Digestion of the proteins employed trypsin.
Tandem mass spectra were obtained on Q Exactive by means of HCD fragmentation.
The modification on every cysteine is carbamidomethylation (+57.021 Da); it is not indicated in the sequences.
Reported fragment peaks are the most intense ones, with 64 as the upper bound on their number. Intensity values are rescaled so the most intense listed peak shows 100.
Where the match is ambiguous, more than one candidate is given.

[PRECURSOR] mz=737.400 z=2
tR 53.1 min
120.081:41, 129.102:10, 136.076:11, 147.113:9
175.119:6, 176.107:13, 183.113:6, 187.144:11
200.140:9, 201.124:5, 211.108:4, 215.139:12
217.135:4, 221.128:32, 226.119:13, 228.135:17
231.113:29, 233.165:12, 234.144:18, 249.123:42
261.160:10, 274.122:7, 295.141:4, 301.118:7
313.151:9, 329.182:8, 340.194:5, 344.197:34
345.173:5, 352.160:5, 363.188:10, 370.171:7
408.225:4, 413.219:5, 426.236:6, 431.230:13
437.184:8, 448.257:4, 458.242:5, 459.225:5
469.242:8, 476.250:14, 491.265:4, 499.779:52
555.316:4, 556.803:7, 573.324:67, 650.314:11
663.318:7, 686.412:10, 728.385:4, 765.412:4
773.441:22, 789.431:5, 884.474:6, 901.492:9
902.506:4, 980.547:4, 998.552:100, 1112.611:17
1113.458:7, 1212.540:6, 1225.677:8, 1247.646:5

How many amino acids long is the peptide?
13 residues long.

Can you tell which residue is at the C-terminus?
K, that is, lysine.

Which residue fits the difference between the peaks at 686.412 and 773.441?
The peaks are 87.029 apart, matching serine (S) with residue mass 87.032.

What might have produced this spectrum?
FTLNPQSLPIESK
Estimated confidence: 0.99

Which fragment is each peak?
120.08 is imm(F) | 129.10 is y1-H2O+ | 147.11 is y1+ | 183.11 is int(SL-H2O) | 187.14 is int(TL-CO) | 200.14 is int(LN-CO) | 201.12 is int(SL) | 215.14 is int(TL) | 221.13 is a2+ | 226.12 is int(PQ) | 228.14 is int(LN) | 231.11 is b2-H2O+ | 234.14 is y2+ | 249.12 is b2+ | 295.14 is int(PQS-H2O) | 313.15 is int(PQS) | 329.18 is int(TLN) | 344.20 is b3-H2O+ | 345.17 is y3-H2O+ | 363.19 is y3+ | 426.24 is int(TLNP) | 448.26 is a4+ | 458.24 is b4-H2O+ | 459.23 is b4-NH3+ | 476.25 is b4+ | 491.27 is y9-NH3++ | 499.78 is y9++ | 555.32 is y5-H2O+ | 556.80 is y10++ | 573.32 is y5+ | 686.41 is y6+ | 773.44 is y7+ | 884.47 is y8-NH3+ | 980.55 is y9-H2O+ | 998.55 is y9+ | 1225.68 is y11+

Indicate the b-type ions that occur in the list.
b2 and b4.